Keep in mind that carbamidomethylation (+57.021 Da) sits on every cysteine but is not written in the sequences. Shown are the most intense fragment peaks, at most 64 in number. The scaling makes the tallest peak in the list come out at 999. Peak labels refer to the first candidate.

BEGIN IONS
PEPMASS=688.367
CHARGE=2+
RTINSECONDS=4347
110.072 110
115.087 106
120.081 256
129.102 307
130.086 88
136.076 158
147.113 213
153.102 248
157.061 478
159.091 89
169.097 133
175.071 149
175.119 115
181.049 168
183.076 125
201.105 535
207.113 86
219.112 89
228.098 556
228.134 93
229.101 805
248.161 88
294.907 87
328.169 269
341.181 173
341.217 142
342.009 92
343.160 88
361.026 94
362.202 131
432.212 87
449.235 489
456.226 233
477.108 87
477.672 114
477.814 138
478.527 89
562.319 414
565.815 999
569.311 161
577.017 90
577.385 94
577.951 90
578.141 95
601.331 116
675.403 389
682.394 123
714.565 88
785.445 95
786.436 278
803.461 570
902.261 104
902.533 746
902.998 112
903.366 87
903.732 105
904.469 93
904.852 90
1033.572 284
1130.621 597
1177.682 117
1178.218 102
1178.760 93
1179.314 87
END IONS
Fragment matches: 147.113 [y1 +K]; 248.161 [y2 +T]; 362.202 [y3 +N]; 449.235 [y4 +S]; 562.319 [y5 +L]; 675.403 [y6 +I]; 803.461 [y7 +Q]; 902.533 [y8 +V]; 1033.572 [y9 +M]; 1130.621 [y10 +P]; 565.815 [y10++]; 601.331 [y11++ +A]; 175.071 [b2 +SS]; 343.160 [b4 +AP]; 129.102 [y1-H2O]; 130.086 [y1-NH3]; 432.212 [y4-NH3]; 785.445 [y7-H2O]; 786.436 [y7-NH3]; 157.061 [b2-H2O]; 228.098 [b3-H2O]; 169.097 [int AP]; 201.105 [int PM-CO]; 228.134 [int VQ]; 229.101 [int PM]; 328.169 [int PMV]; 341.217 [int VQI]; 456.226 [int PMVQ]; 569.311 [int PMVQI]; 682.394 [int PMVQIL]
Possible sequences: {"SSAPMVQILSNTK": 0.99}
Modified residues: none
Formula: C58H102N16O20S
Share of listed intensity explained: 71%
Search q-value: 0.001
From protein: histidinol-phosphate transaminase (A0A0F7SUF0)
Location: 259-271
Measured neutral mass: 1374.719 Da

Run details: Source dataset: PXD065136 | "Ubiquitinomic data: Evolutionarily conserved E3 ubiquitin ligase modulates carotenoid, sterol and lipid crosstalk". Source species: Phaffia rhodozyma. Conditions of this sample: strain: CBS 6938; material: cells; time: 12 h culture; extract: K-ε-GG ubiquitin remnant peptide enrichment. Digestion enzyme: trypsin. MS/MS on Q Exactive HF-X, fragmentation by HCD.